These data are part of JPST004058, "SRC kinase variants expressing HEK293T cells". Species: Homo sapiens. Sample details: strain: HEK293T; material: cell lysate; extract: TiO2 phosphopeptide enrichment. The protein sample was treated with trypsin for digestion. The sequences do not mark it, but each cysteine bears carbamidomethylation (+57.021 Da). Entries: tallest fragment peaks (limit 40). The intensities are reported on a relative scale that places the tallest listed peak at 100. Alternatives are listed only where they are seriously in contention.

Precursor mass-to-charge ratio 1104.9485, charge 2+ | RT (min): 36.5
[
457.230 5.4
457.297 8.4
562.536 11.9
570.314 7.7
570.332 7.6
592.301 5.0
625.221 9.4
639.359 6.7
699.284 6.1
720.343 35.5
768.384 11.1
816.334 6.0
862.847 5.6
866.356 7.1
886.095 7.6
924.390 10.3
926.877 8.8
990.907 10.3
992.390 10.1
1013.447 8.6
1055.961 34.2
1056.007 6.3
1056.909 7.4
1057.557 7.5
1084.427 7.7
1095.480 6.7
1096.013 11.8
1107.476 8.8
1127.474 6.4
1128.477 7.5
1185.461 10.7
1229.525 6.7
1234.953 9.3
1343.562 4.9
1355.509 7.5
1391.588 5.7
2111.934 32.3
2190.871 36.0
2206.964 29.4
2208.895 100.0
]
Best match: DIEVLS[+79.9663]EDTDYEEDEVTK
Match confidence: fairly high
Mods: phosphorylation on S6
Chemical formula: C89H138N19O44P
Precursor mass error: -2.6 ppm
Share of listed intensity explained: 44%
Cleavages seen: 6 of 17
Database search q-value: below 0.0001
Protein match: AT-rich interactive domain-containing protein 4B (ARID4B, Q4LE39)
Position in protein: 785-802
Precursor neutral mass: 2207.882 Da
Residues whose order the peaks leave open: D1-I2, E3-V4, S6-E7, D8-T9, D10-E12, E13-K18
Identified fragments:
ion	m/z
b4	457.23
b5	570.31
y6	720.34
b7-98	768.38
b7	866.36
y16^2	990.91
p-98^2	1055.96
y9	1127.47
y9 isotope	1128.48
y11	1343.56
b12-98	1391.59
p	2208.90